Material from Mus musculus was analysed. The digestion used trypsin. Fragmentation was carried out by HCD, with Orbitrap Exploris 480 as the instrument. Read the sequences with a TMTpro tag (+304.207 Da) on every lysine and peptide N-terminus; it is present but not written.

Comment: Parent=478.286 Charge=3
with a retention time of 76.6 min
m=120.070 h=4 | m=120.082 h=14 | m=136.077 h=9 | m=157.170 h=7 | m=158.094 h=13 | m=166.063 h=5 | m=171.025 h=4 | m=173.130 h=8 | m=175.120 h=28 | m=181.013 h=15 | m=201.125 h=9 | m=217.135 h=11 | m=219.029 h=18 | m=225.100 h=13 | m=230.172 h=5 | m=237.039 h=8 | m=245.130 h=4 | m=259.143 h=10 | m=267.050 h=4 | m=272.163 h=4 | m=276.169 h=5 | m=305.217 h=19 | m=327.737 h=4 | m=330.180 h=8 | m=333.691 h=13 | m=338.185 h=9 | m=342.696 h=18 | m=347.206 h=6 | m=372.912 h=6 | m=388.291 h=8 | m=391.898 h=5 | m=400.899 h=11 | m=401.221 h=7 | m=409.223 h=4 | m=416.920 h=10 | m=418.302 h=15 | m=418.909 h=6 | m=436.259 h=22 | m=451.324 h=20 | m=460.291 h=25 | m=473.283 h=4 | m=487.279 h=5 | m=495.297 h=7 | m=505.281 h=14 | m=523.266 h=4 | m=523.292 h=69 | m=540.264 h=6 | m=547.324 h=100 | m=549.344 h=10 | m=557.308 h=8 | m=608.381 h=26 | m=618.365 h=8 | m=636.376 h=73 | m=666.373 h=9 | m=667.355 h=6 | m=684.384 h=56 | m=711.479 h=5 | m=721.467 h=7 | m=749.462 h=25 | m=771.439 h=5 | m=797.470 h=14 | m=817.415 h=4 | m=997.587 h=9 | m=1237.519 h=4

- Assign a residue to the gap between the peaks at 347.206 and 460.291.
  The separation is 113.085, consistent with leucine or isoleucine (L/I) at residue mass 113.084.

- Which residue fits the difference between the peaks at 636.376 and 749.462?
  The observed gap, 113.086, agrees with the residue mass of leucine or isoleucine (L/I), 113.084.

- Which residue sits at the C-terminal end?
  Arginine, R.

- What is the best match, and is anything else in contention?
  MSLIHSIATR (almost certain)

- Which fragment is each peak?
  175.120: y1
276.169: y2
347.206: y3
460.291: y4
547.324: y5
684.384: y6
342.696: y6++
797.470: y7
997.587: y9
436.259: b1
523.292: b2
636.376: b3
749.462: b4
487.279: b6++
158.094: y1-NH3
259.143: y2-NH3
330.180: y3-NH3
666.373: y6-H2O
667.355: y6-NH3
333.691: y6-H2O++
505.281: b2-H2O
618.365: b3-H2O
495.297: a2
608.381: a3
721.467: a4
173.130: int(SL-CO)
201.125: int(SL)
225.100: int(HS)
272.163: int(SIA)
338.185: int(IHS)
409.223: int(HSIA)
305.217: whole tag

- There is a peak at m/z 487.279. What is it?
  The ion at m/z 487.279 is b6++, corresponding to the first 6 residues (MSLIHS), charge 2+.